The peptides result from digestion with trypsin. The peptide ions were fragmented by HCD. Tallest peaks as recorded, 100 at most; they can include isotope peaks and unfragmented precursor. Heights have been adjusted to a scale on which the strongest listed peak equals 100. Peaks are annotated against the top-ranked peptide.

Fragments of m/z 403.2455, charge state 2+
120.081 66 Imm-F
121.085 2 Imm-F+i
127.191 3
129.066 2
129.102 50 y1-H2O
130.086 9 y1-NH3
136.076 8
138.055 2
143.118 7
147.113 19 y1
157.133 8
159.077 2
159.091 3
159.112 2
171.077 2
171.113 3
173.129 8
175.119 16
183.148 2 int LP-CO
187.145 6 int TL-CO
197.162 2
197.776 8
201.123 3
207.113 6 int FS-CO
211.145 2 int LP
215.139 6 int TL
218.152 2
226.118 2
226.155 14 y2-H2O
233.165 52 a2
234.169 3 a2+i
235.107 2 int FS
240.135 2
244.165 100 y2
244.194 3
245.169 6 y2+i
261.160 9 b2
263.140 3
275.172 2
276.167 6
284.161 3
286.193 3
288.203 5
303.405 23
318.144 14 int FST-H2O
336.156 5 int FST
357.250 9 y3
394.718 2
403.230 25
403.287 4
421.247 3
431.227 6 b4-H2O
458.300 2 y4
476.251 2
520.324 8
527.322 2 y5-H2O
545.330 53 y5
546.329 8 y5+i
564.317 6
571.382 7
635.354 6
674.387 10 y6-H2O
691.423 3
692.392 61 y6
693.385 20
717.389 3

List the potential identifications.
IFSTLPK (0.99)

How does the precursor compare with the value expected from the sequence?
Error +2.4 ppm vs. calculated m/z 403.2445.

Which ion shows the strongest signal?
m/z 244.165 is due to y2, that is, the last 2 residues (PK), charge 1+.

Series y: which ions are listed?
y1, y2, y3, y4, y5 and y6.